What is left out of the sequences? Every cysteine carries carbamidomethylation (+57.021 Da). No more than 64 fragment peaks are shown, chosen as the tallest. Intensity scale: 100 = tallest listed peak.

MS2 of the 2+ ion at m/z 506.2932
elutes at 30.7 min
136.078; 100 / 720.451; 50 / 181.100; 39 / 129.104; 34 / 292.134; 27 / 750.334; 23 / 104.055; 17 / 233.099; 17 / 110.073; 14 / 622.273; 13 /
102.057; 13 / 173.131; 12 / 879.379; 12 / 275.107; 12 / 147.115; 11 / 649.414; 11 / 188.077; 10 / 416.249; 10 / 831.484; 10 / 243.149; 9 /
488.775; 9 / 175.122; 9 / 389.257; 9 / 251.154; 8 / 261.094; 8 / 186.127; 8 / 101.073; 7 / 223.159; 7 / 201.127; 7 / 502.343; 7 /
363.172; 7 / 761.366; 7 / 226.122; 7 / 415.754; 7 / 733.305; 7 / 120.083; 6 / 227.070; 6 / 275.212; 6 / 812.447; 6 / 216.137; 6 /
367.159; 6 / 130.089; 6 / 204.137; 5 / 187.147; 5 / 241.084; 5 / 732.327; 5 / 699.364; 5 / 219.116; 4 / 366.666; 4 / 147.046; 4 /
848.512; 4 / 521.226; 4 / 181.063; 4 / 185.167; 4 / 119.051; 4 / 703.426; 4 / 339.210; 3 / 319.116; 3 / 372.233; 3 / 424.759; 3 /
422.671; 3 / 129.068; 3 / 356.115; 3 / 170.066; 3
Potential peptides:
1. YQAFLNKK | confident
PTMs: none; Theoretical neutral mass: 1010.5549 Da; Error: +16.7 ppm; Explained intensity: 48%; Bonds covered: 7 of 7; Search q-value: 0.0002; Protein match: tRNA uridine 5-carboxymethylaminomethyl modification enzyme MnmG (trmF, A0A1D2KGJ1); Precursor neutral mass: 1010.572 Da; Residues the ladder does not order: none
Matched peaks: 101.073 = immonium Q | 120.083 = immonium F | 129.104 = y1-H2O+ | 130.089 = y1-NH3+ | 136.078 = immonium Y | 147.115 = y1+ | 275.107 = b2-NH3+ | 275.212 = y2+ | 292.134 = b2+ | 363.172 = b3+ | 372.233 = y3-NH3+ | 389.257 = y3+ | 416.249 = y7-NH3++ | 424.759 = y7++ | 502.343 = y4+ | 649.414 = y5+ | 703.426 = y6-NH3+ | 720.451 = y6+ | 831.484 = y7-NH3+ | 848.512 = y7+

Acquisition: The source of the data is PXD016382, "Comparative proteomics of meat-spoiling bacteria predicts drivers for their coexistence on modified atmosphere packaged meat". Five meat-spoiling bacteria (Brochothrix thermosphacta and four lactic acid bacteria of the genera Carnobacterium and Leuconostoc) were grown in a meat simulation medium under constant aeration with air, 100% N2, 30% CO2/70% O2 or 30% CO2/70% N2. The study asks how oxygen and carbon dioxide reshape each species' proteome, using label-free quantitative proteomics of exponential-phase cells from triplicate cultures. Recorded for this sample: material: bacterial cells; medium: meat simulation medium; time: exponential growth phase. Enzyme: trypsin. Mass spectrometer Q Exactive HF-X, fragmentation HCD.